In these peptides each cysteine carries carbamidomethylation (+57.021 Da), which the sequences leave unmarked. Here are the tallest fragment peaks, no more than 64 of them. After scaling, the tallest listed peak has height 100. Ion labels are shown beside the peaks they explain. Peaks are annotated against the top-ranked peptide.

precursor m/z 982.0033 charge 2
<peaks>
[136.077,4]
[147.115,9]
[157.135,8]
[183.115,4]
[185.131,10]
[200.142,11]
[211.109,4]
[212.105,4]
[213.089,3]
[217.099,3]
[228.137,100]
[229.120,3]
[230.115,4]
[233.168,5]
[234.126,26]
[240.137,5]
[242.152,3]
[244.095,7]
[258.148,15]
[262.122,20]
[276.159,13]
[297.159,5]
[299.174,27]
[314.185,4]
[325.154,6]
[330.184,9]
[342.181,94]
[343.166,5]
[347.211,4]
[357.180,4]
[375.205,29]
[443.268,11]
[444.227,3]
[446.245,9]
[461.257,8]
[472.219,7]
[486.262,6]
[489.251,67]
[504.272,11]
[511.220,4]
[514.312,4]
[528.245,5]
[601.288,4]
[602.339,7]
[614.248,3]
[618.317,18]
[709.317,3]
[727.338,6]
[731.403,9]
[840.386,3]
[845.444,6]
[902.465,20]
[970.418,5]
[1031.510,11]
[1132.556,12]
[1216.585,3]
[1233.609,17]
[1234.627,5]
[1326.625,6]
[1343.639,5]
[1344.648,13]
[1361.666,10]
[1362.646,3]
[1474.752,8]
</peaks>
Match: no reliable match
Observed mass: 1961.992 Da

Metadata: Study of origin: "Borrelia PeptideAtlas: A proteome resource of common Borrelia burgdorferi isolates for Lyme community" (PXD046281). Sample origin: Borreliella burgdorferi. The sample: strain: B31; time: stationary phase; method: Q Exactive.